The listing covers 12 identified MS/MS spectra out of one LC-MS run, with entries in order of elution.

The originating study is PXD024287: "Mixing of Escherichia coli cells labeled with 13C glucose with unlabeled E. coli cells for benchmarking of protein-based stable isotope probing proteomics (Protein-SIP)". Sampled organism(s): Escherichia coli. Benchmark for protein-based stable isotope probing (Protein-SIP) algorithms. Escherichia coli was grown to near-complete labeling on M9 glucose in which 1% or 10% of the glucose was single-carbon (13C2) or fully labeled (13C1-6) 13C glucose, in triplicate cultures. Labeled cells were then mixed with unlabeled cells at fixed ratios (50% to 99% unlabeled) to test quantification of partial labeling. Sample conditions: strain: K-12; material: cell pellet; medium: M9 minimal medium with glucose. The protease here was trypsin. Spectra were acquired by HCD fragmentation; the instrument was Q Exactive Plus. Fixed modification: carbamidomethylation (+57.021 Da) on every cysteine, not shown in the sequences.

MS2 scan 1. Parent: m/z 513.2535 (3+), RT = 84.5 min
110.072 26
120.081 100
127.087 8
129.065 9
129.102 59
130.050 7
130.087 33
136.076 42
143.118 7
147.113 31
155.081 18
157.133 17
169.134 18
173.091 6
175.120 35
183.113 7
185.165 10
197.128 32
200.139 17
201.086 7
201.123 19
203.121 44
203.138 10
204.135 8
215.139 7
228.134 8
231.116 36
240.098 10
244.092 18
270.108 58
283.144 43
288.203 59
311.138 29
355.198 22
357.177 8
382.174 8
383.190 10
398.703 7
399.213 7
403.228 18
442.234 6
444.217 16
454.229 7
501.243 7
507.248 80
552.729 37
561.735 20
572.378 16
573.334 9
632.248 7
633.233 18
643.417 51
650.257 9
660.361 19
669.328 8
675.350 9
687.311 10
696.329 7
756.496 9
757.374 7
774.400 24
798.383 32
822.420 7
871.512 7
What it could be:
  QFMNELNSGLDLR picked at isotope +1, 99%
Modified residues: none; Calculated monoisotopic mass: 1535.7402 Da; Bonds covered: 7 of 12; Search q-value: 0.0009; Order not fixed by the main ion series: Q1-E5, G9-L10
Peak identities:
175.120 y1
288.203 y2
403.228 y3
573.334 y5
660.361 y6
774.400 y7
650.257 b5
757.374 y7-NH3
696.329 y12-NH3^2+
632.248 b5-H2O
633.233 b5-NH3
507.248 precursor-NH3^3+
357.177 int(NEL)
120.081 imm. F

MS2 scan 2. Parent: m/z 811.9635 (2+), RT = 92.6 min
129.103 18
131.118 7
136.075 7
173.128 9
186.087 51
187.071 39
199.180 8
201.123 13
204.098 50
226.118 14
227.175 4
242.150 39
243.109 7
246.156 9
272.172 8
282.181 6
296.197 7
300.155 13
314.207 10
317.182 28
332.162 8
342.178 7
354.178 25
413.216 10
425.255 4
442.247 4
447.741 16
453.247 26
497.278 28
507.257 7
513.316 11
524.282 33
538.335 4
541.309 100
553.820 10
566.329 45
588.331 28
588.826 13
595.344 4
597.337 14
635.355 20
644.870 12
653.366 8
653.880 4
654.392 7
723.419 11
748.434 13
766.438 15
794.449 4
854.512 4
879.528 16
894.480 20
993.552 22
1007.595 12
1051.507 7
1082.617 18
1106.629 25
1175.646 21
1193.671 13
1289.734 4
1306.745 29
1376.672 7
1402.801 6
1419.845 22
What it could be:
  KANQVPQQVLSLLQG, 99%
Modified residues: none; Calculated monoisotopic mass: 1621.9152 Da; Precursor error: -1.7 ppm; Bonds covered: 8 of 14; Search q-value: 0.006; Peptide ends: one end was not made by the enzyme; Order not fixed by the main ion series: K1-Q4, P6-Q8, Q14-G15
Peak identities:
204.098 y2
317.182 y3
1082.617 y10
442.247 b4
541.309 b5
894.480 b8
447.741 b8^2+
993.552 b9
497.278 b9^2+
1106.629 b10
553.820 b10^2+
1193.671 b11
597.337 b11^2+
1306.745 b12
653.880 b12^2+
1419.845 b13
186.087 y2-H2O
187.071 y2-NH3
300.155 y3-NH3
524.282 b5-NH3
1175.646 b11-H2O
588.331 b11-H2O^2+
588.826 b11-NH3^2+
1289.734 b12-NH3
644.870 b12-H2O^2+
1402.801 b13-NH3
513.316 a5
173.128 int(LS-CO)
199.180 int(LL-CO)
201.123 int(LS)
226.118 int(PQ)
227.175 int(LL)
242.150 int(LQ)
243.109 int(NQ)
296.197 int(LSL-H2O)
314.207 int(LSL)
342.178 int(NQV)
354.178 int(PQQ)
413.216 int(ANQV)
453.247 int(QVPQ)
566.329 int(PQQVL)
653.366 int(PQQVLS)

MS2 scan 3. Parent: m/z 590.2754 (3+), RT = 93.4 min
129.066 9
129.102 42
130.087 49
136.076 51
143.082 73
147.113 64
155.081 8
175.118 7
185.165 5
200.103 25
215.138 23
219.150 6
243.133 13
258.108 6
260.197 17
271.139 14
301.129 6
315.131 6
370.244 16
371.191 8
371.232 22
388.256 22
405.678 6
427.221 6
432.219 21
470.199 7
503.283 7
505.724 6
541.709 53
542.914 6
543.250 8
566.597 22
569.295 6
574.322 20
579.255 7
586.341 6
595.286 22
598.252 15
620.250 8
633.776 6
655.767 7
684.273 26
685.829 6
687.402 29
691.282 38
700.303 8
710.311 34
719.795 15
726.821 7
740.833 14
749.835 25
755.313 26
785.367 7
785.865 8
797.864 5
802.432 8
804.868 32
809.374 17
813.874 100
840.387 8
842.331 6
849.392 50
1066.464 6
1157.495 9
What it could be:
  AAGAELVGMEDLADQIK plus a calcium ion in place of two protons (+37.947 Da), site not determined, 90%
Peak identities:
147.113 y1
260.197 y2
388.256 y3
503.283 y4
574.322 y5
687.402 y6
840.387 y7
1157.495 y10
579.255 y10^2+
749.835 y13^2+
785.367 y14^2+
813.874 y15^2+
542.914 y15^3+
849.392 y16^2+
566.597 y16^3+
143.082 b2
200.103 b3
271.139 b4
129.102 y1-H2O
130.087 y1-NH3
370.244 y3-H2O
371.232 y3-NH3
740.833 y13-H2O^2+
804.868 y15-H2O^2+
129.066 int(AG)
215.138 int(EL-CO)
243.133 int(EL)
258.108 int(GAE)
315.131 int(ADQ)
371.191 int(GAEL)
543.250 y15^3+ iso1
785.865 y14^2+ iso1

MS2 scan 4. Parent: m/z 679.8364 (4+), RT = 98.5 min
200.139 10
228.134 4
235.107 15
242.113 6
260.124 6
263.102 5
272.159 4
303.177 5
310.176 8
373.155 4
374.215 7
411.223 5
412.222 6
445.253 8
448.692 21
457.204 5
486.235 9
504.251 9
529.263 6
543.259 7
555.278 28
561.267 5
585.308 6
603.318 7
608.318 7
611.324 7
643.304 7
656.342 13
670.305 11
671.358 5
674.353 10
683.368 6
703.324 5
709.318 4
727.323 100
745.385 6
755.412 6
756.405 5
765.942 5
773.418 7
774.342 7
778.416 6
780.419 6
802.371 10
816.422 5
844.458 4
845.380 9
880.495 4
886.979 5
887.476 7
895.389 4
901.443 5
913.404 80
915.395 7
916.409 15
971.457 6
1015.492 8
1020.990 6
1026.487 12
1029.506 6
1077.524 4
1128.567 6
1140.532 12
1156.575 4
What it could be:
  AVTGTMLVAAMKEDGVNIWGDGSTYK picked at isotope +2, 99%
Modified residues: none; Calculated monoisotopic mass: 2713.3091 Da; Bonds covered: 13 of 25; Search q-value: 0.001; Order not fixed by the main ion series: A1-T3, G4-M6, A10-V16, G22-S23, Y25-K26
Peak identities:
310.176 y2
411.223 y3
555.278 y5
670.305 y6
727.323 y7
913.404 y8
457.204 y8^2+
1026.487 y9
1140.532 y10
971.457 y18^2+
1020.990 y19^2+
1077.524 y20^2+
272.159 b3
561.267 b6
674.353 b7
773.418 b8
844.458 b9
709.318 y7-H2O
895.389 y8-H2O
448.692 y8-NH3^2+
412.222 b5-H2O
543.259 b6-H2O
656.342 b7-H2O
755.412 b8-H2O
200.139 int(NI-CO)
228.134 int(NI)
242.113 int(TGT-H2O)
260.124 int(TGT)

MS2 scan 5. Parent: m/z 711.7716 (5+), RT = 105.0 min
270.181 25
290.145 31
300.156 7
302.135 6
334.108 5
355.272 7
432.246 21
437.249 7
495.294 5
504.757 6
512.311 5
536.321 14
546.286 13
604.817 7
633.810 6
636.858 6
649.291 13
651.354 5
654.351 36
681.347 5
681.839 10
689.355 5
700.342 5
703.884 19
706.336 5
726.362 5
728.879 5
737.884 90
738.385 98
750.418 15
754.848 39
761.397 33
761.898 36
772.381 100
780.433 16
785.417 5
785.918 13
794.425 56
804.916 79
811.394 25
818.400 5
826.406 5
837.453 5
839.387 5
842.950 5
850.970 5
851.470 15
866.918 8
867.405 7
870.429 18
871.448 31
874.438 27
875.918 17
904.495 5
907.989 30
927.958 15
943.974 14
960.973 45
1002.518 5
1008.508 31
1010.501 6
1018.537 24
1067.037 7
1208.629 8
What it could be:
  LPLGNATQVQHLSDLLNMSDVVSLHVPENPSTK picked at isotope +1, 95%
Modified residues: none; Calculated monoisotopic mass: 3552.8246 Da; Bonds covered: 16 of 32; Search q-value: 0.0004; Order not fixed by the main ion series: L1-N5, A6-L12, S13-D14, S23-L24, P27-E28, P30-K33
Peak identities:
432.246 y4
546.286 y5
772.381 y7
871.448 y8
1008.508 y9
504.757 y9^2+
1208.629 y11
604.817 y11^2+
654.351 y12^2+
703.884 y13^2+
761.397 y14^2+
804.916 y15^2+
870.429 y16^2+
495.294 b5
636.858 b12^2+
737.884 b14^2+
794.425 b15^2+
850.970 b16^2+
907.989 b17^2+
728.879 b14-H2O^2+
785.417 b15-H2O^2+
785.918 b15-NH3^2+
302.135 int(SDV)
334.108 int(MSD)
437.249 int(VSLH)
738.385 b14^2+ iso1
761.898 y14^2+ iso1
851.470 b16^2+ iso1

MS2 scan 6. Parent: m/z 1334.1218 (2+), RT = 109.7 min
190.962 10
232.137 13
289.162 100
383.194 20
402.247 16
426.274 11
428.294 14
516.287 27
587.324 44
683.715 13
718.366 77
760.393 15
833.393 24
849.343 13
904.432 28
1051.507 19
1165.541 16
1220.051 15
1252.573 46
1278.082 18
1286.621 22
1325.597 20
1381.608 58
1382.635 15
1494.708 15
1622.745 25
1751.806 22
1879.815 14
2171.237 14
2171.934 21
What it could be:
  LPLGDEYQEQLESNFADMANIGGR, 99%
Modified residues: none; Calculated monoisotopic mass: 2666.2282 Da; Precursor error: +0.3 ppm; Bonds covered: 16 of 23; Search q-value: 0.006; Order not fixed by the main ion series: L1-D5, E6-Q8, G23-R24
Peak identities:
232.137 y2
289.162 y3
402.247 y4
516.287 y5
587.324 y6
718.366 y7
833.393 y8
904.432 y9
1051.507 y10
1165.541 y11
1252.573 y12
1381.608 y13
1494.708 y14
1622.745 y15
1751.806 y16
2171.934 y19
1286.621 b11
1220.051 y22-H2O^2+
1325.597 precursor-NH3^2+
383.194 int(PLGD)

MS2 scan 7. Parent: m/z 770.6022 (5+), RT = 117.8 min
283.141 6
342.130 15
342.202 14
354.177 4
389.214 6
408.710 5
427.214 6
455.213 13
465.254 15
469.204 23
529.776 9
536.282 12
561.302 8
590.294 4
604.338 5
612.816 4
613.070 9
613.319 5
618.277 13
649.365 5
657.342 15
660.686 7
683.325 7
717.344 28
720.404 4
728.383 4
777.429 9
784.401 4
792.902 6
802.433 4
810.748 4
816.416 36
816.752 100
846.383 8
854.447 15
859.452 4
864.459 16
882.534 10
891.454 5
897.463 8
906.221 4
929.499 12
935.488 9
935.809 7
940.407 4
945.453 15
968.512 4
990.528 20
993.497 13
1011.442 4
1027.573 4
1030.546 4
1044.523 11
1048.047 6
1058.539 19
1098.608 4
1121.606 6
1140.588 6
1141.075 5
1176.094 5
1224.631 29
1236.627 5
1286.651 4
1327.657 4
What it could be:
  DLPEDIYVVIEIPANADPIKYEIDKESGALFVDR picked at isotope +2, 99%
Modified residues: none; Calculated monoisotopic mass: 3845.9615 Da; Bonds covered: 21 of 33; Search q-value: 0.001; Order not fixed by the main ion series: D1-E4, D5-I6, N15-A16, P18-I23, V32-R34
Peak identities:
389.214 y3
536.282 y4
649.365 y5
720.404 y6
777.429 y7
864.459 y8
993.497 y9
1121.606 y10
561.302 y10^2+
1236.627 y11
990.528 y17^2+
660.686 y17^3+
1048.047 y18^2+
1140.588 y20^2+
1176.094 y21^2+
784.401 y21^3+
1224.631 y22^2+
816.752 y22^3+
854.447 y23^3+
897.463 y24^3+
455.213 b4
683.325 b6
846.383 b7
945.453 b8
1044.523 b9
1286.651 b11
283.141 int(PAN)
342.130 int(PED)
342.202 int(VIE)
354.177 int(PANA)
469.204 int(PANAD)
618.277 int(PEDIY)
717.344 int(PEDIYV)

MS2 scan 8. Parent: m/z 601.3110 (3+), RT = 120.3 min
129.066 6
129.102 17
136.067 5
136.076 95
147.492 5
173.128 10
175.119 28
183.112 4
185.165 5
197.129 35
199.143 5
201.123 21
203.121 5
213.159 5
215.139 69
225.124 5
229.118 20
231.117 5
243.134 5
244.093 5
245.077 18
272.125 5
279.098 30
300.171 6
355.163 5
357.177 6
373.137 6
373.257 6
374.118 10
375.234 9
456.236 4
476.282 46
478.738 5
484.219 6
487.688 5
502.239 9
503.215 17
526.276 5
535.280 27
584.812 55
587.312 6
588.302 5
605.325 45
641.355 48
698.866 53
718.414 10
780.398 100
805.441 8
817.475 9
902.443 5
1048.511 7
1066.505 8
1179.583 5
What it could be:
  EIYDIVLESLETSLR plus a sodium ion in place of a proton (+21.982 Da), site not determined, 90%
Peak identities:
175.119 y1
375.234 y3
476.282 y4
605.325 y5
718.414 y6
805.441 y7
478.738 y8^2+
535.280 y9^2+
584.812 y10^2+
641.355 y11^2+
698.866 y12^2+
780.398 y13^2+
243.134 b2
587.312 y5-H2O
588.302 y5-NH3
526.276 y9-H2O^2+
225.124 b2-H2O
503.215 b4-H2O
1066.505 b9-H2O
1179.583 b10-H2O
215.139 a2
173.128 int(SL-CO)
183.112 int(SL-H2O)
185.165 int(IV-CO)
201.123 int(SL)
213.159 int(IV)
229.118 int(DI)
279.098 int(YD)
136.076 imm. Y

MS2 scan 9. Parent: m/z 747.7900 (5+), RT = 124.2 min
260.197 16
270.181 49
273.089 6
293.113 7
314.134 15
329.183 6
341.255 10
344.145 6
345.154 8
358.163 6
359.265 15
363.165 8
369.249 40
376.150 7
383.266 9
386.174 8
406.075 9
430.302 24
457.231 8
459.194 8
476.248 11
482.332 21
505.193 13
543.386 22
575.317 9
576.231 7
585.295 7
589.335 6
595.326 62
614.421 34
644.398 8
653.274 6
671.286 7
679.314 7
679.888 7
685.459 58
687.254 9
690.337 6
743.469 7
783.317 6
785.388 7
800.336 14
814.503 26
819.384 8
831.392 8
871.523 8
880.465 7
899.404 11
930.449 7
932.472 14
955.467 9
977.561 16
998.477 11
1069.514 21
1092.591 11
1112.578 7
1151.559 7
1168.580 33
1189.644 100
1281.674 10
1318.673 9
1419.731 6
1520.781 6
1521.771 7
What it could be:
  AVVVIDENDNVIFSQLVDEITTEPDYEAALAVLK picked at isotope +2, 98%
Modified residues: none; Calculated monoisotopic mass: 3731.9033 Da; Bonds covered: 19 of 33; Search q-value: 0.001; Order not fixed by the main ion series: A1-V3, D6-D9, F13-I20, T22-E23, L33-K34
Peak identities:
260.197 y2
359.265 y3
430.302 y4
543.386 y5
614.421 y6
685.459 y7
814.503 y8
977.561 y9
1092.591 y10
1189.644 y11
595.326 y11^2+
1419.731 y13
1520.781 y14
270.181 b3
369.249 b4
482.332 b5
955.467 b9
1069.514 b10
1168.580 b11
1281.674 b12
341.255 y3-H2O
1151.559 b11-NH3
293.113 int(YE)
329.183 int(SQL)
344.145 int(VDE)
345.154 int(FSQ-H2O)
358.163 int(IDE)
363.165 int(FSQ)
376.150 int(PDY)
457.231 int(VIDE)
476.248 int(IFSQ)
505.193 int(EPDY)
576.231 int(PDYEA)

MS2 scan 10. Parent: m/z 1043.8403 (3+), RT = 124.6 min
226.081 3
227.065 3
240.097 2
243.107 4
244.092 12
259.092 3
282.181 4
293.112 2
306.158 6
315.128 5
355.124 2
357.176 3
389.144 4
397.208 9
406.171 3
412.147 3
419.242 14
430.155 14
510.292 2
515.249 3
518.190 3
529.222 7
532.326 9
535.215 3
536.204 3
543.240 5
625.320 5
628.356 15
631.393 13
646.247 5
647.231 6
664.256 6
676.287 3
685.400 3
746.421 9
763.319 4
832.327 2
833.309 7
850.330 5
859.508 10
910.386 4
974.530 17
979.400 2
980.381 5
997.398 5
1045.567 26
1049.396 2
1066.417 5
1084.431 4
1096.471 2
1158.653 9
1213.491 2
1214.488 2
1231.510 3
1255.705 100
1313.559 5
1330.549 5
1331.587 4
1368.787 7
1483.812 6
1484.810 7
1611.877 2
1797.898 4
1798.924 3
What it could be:
  QNYEEWFSFVGEQDLPLADLDVILMR picked at isotope +2, 95%
Modified residues: none; Calculated monoisotopic mass: 3126.5008 Da; Bonds covered: 21 of 25; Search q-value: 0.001; Order not fixed by the main ion series: Q1-N2, V10-E12, M25-R26
Peak identities:
306.158 y2
419.242 y3
532.326 y4
631.393 y5
746.421 y6
859.508 y7
974.530 y8
1045.567 y9
1158.653 y10
1255.705 y11
628.356 y11^2+
1368.787 y12
1483.812 y13
1611.877 y14
243.107 b2
406.171 b3
535.215 b4
664.256 b5
850.330 b6
997.398 b7
1084.431 b8
1231.510 b9
226.081 b2-NH3
389.144 b3-NH3
518.190 b4-NH3
646.247 b5-H2O
647.231 b5-NH3
832.327 b6-H2O
833.309 b6-NH3
979.400 b7-H2O
980.381 b7-NH3
1066.417 b8-H2O
1213.491 b9-H2O
244.092 int(QD)
259.092 int(EE)
282.181 int(PLA)
293.112 int(YE)
315.128 int(GEQ)
357.176 int(QDL)
397.208 int(PLAD)
430.155 int(GEQD)
510.292 int(PLADL)
625.320 int(PLADLD)
1214.488 b9-H2O iso1
1484.810 y13 iso1

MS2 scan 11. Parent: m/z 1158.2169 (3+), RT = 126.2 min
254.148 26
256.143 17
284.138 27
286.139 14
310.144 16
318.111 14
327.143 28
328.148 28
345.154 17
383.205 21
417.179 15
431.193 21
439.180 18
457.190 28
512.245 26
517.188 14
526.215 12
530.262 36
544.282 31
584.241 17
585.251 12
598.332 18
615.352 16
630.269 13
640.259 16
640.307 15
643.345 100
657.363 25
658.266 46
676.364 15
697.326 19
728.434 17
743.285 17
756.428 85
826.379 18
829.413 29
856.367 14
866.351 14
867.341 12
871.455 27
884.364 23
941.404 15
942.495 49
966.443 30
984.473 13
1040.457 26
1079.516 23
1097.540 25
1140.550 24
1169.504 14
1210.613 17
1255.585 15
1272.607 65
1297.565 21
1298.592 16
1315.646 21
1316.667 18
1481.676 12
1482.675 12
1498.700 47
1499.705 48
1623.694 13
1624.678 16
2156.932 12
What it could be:
  VGEMLLIDASENPEPETESNPWVEQWGTLLS picked at isotope +2, 90%
Modified residues: none; Calculated monoisotopic mass: 3469.6235 Da; Bonds covered: 10 of 30; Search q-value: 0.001; Order not fixed by the main ion series: V1-E3, S10-N12, P13-E14, P15-Q25, W26-S31
Peak identities:
676.364 y6
286.139 b3
417.179 b4
530.262 b5
643.345 b6
756.428 b7
871.455 b8
942.495 b9
1272.607 b12
1498.700 b14
1499.705 y13-NH3
1140.550 b11-H2O
1255.585 b12-NH3
1481.676 b14-NH3
615.352 a6
728.434 a7
318.111 int(GEM)
327.143 int(WGT-H2O)
328.148 int(PET)
345.154 int(WGT)
383.205 int(PWV)
431.193 int(GEML)
457.190 int(EPET)
512.245 int(PWVE)
640.307 int(PWVEQ)
658.266 int(PETESN)
826.379 int(PWVEQW)
1482.675 b14-NH3 iso1

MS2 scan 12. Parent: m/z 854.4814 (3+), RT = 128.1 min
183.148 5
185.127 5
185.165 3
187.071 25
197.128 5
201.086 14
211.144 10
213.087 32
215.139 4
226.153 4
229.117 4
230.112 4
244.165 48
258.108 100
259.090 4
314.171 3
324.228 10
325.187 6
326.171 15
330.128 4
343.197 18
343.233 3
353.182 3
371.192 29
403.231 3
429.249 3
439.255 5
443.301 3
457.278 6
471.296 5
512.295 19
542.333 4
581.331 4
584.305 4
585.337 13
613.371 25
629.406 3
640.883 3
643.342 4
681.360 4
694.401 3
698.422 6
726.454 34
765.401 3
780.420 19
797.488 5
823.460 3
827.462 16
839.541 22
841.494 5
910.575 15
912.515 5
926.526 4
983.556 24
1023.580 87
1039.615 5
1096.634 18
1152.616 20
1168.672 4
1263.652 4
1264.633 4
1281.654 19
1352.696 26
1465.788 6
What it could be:
  N(deam)AALPILFAALLAEEPVEIQNVPK, 98%
Modified residues: deamidation on N1; Calculated monoisotopic mass: 2560.4152 Da; Precursor error: +2.8 ppm; Bonds covered: 20 of 23; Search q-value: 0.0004; Order not fixed by the main ion series: N1-A2, P5-I6, P23-K24
Peak identities:
244.165 y2
343.233 y3
457.278 y4
585.337 y5
698.422 y6
827.462 y7
926.526 y8
1023.580 y9
512.295 y9^2+
1152.616 y10
1281.654 y11
1352.696 y12
1465.788 y13
187.071 b2
258.108 b3
371.192 b4
581.331 b6
694.401 b7
841.494 b8
912.515 b9
983.556 b10
1096.634 b11
226.153 y2-H2O
1263.652 y11-H2O
1264.633 y11-NH3
353.182 b4-H2O
823.460 b8-H2O
230.112 a3
343.197 a4
183.148 int(LP-CO)
185.127 int(AL)
197.128 int(PV)
201.086 int(AE)
211.144 int(LP)
229.117 int(VE)
259.090 int(EE)
314.171 int(LAE)
324.228 int(LPI)
326.171 int(EPV)
330.128 int(AEE)
403.231 int(LFAA)
439.255 int(PVEI)
471.296 int(PILF)
542.333 int(PILFA)
613.371 int(PILFAA)
681.360 int(PVEIQN)